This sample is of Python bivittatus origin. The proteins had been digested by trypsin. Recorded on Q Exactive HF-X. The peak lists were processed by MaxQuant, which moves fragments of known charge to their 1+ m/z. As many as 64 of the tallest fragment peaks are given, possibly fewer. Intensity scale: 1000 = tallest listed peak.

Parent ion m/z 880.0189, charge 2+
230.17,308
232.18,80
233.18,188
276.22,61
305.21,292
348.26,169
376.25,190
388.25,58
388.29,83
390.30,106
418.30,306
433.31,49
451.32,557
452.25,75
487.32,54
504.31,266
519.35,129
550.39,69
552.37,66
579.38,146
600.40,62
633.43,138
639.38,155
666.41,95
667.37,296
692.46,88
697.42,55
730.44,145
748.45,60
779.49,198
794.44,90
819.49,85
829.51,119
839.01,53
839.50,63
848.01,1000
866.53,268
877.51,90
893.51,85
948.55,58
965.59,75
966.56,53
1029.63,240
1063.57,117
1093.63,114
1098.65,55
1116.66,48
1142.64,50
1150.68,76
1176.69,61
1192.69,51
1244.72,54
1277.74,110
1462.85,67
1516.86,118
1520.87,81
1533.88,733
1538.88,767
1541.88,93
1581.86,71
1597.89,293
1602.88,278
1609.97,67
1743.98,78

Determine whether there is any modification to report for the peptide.
Yes - a TMTpro tag on the N-terminus, oxidation on M3 and a TMTpro tag on K10.

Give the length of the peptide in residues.
Residues: 10.

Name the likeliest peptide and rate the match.
(tmtpro)-LTM(ox)QVSSLQK(tmtpro)
Match confidence: firm

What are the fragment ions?
305.21 intact tag, 390.30 a1, 418.30 b1, 433.31 y1-18, 451.32 y1, 519.35 b2, 579.38 y2, 692.46 y3, 730.44 b4-64, 779.49 y4, 794.44 b4, 829.51 b5-64, 848.01 precursor-64^2, 866.53 y5, 893.51 b5, 965.59 y6, 1116.66 b8-64, 1176.69 y8-64, 1244.72 b9-64, 1277.74 y9-64

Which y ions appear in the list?
y1, y2, y3, y4, y5 and y6.